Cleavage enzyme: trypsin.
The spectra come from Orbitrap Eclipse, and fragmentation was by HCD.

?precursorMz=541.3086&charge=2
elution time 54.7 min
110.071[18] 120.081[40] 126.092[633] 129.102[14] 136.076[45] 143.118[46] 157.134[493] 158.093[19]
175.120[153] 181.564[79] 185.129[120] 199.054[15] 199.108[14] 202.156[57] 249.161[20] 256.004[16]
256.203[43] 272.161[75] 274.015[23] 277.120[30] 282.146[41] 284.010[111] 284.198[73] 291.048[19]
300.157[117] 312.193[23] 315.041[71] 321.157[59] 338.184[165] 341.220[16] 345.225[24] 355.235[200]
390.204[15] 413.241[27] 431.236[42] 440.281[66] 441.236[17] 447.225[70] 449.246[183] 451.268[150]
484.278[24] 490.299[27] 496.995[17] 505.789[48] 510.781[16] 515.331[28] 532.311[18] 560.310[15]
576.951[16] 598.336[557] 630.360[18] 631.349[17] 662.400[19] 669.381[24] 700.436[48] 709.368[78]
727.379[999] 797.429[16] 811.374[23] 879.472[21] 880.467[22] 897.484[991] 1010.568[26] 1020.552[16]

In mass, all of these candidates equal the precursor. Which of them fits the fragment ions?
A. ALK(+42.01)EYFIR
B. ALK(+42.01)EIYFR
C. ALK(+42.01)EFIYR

C

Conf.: firm, 99%
Explained peaks:
F immonium	120.081
K(ac)-NH3 immonium	126.092
Y immonium	136.076
K(ac) immonium	143.118
a2	157.134
y1-NH3	158.093
y1	175.120
b2	185.129
int. LK(+42.01)-CO	256.203
int. K(+42.01)E-CO	272.161
int. EF	277.120
int. K(+42.01)E-H2O	282.146
int. LK(+42.01)	284.198
int. K(+42.01)E	300.157
y2-NH3	321.157
y2	338.184
b3	355.235
int. EFI	390.204
int. LK(+42.01)E	413.241
int. K(+42.01)EF	447.225
y6²⁺	449.246
y3	451.268
b4	484.278
y7²⁺	505.789
int. LK(+42.01)EF	560.310
y4	598.336
b5	631.349
y5-H2O	709.368
y5	727.379
y6-H2O	879.472
y6-NH3	880.467
y6	897.484
y7	1010.568